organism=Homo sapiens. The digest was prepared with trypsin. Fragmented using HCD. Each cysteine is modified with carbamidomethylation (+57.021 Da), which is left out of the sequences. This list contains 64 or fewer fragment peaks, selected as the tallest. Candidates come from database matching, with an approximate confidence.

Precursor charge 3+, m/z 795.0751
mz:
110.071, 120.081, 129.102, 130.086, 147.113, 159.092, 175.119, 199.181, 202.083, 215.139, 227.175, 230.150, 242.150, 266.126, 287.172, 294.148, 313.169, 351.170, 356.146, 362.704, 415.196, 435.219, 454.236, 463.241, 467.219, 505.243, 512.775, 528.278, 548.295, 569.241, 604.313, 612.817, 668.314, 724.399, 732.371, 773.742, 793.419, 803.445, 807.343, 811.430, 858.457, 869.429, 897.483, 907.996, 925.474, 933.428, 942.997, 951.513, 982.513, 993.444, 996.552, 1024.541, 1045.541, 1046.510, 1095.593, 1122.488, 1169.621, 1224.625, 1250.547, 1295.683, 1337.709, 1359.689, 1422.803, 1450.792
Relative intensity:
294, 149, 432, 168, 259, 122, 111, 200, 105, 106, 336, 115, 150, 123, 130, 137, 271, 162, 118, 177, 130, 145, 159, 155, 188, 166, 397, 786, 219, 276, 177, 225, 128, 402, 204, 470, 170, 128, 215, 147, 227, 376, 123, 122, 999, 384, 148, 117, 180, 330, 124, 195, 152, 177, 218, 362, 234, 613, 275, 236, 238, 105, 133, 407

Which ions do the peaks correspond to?
147.113 [y1] | 294.148 [y2] | 351.170 [y3] | 569.241 [y5] | 668.314 [y6] | 933.428 [y8] | 467.219 [y8²⁺] | 1046.510 [y9] | 1359.689 [y12] | 415.196 [b3] | 528.278 [b4] | 313.169 [b5²⁺] | 724.399 [b6] | 362.704 [b6²⁺] | 811.430 [b7] | 925.474 [b8] | 463.241 [b8²⁺] | 1024.541 [b9] | 512.775 [b9²⁺] | 548.295 [b10²⁺] | 1224.625 [b11] | 612.817 [b11²⁺] | 1337.709 [b12] | 1450.792 [b13] | 858.457 [b15²⁺] | 907.996 [b16²⁺] | 951.513 [b17²⁺] | 1045.541 [b19²⁺] | 129.102 [y1-H2O] | 130.086 [y1-NH3] | 230.150 [y2-CH4SO] | 287.172 [y3-CH4SO] | 505.243 [y5-CH4SO] | 604.313 [y6-CH4SO] | 732.371 [y7-CH4SO] | 869.429 [y8-CH4SO] | 435.219 [y8-CH4SO²⁺] | 982.513 [y9-CH4SO] | 1095.593 [y10-CH4SO] | 1295.683 [y12-CH4SO] | 793.419 [b7-H2O] | 454.236 [b8-H2O²⁺] | 942.997 [b17-NH3²⁺] | 897.483 [a8] | 996.552 [a9] | 1422.803 [a13] | 773.742 [precursor-CH4SO³⁺] | 199.181 [LL-CO internal] | 202.083 [SN internal] | 227.175 [LL internal] | 266.126 [HQ internal] | 110.071 [Imm-H]

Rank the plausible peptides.
REEIPVSNVAELLHQVSMGM[Oxidation]K 99%